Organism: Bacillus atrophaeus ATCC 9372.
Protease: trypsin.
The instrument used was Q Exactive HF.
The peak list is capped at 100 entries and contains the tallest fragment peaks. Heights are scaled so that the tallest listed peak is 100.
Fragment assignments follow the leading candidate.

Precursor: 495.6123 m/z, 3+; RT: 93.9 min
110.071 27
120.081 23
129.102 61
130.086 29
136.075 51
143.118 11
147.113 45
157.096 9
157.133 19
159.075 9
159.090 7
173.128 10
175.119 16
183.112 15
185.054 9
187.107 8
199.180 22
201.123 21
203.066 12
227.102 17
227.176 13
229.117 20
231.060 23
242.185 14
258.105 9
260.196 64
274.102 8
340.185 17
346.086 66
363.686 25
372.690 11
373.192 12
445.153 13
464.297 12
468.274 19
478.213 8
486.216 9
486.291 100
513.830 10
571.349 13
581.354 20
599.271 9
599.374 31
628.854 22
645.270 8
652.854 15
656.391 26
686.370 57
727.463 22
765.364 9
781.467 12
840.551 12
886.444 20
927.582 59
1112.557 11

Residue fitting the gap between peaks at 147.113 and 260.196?
Peak-to-peak difference 113.083; matches leucine or isoleucine (L/I), residue mass 113.084.

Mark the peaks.
147.113 (y1 +K); 260.196 (y2 +L); 486.291 (y4 +PE); 599.374 (y5 +L); 727.463 (y6 +K); 840.551 (y7 +L); 927.582 (y8 +S); 464.297 (y8 2+); 513.830 (y9 2+ +V); 571.349 (y10 2+ +D); 628.854 (y11 2+ +D); 686.370 (y12 2+ +D); 229.117 (b2 +ID); 645.270 (b6); 886.444 (b8 +LK); 129.102 (y1-H2O); 130.086 (y1-NH3); 242.185 (y2-H2O); 201.123 (a2); 187.107 (internal-VS); 203.066 (internal-DD-CO); 227.102 (internal-PE); 231.060 (internal-DD); 340.185 (internal-LPE); 346.086 (internal-DDD); 445.153 (internal-DDDV)

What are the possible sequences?
IDDDVSLKLPELK [0.99]

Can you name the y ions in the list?
y1, y2, y4, y5, y6, y7, y8, y9, y10, y11 and y12.

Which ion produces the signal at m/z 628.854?
What appears at m/z 628.854 is y11 2+, namely the last 11 residues (DDVSLKLPELK), charge 2+.